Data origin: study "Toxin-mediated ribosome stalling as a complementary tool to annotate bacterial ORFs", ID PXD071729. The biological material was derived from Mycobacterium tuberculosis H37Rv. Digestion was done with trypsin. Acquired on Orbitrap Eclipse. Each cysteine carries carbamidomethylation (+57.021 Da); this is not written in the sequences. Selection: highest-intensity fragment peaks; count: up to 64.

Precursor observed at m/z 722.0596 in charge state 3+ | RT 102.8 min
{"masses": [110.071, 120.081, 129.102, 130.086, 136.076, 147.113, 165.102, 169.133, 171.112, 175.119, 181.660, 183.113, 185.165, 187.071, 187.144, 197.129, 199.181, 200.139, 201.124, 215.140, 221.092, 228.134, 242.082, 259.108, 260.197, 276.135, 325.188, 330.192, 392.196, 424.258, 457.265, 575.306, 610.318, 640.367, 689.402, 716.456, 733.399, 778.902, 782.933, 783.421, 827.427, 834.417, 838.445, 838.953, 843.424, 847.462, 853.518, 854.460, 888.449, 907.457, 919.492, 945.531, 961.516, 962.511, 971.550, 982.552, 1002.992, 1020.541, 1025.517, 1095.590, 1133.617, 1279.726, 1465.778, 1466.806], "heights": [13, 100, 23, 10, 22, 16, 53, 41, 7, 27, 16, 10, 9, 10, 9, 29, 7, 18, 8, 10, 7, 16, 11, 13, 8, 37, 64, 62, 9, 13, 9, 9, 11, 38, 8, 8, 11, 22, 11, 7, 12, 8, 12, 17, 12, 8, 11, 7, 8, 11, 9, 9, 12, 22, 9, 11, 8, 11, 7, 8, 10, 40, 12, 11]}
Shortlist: {"FQPVQVGEPTVEHTIEILK": "99%"}
Modified residues: none
Calculated monoisotopic mass: 2163.1576 Da
Error: -0.3 ppm
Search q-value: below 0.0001
Protein match: ATP-dependent Clp protease ATP-binding subunit ClpC1 (clpC1, P9WPC9)
Species: Mycobacterium tuberculosis
Neutral mass: 2163.157 Da
Order taken from the database: F1-Q2, P3-Q5, G7-E8, P9-V11, T14-E16
Fragment ions: {"imm. H": 110.071, "imm. F": 120.081, "y1-H2O": 129.102, "y1-NH3": 130.086, "y1": 147.113, "y3++": 187.144, "b2-NH3": 259.108, "y2": 260.197, "b2": 276.135, "int. QPV": 325.188, "int. PVQV": 424.258, "int. TIEI": 457.265, "int. PVQVGE": 610.318, "y11++": 640.367, "y6": 716.456, "y13++": 733.399, "y14++": 782.933, "y15-NH3++": 838.445, "y15-NH3++ iso1": 838.953, "y7": 853.518, "y8": 982.552, "y11": 1279.726, "y13": 1465.778}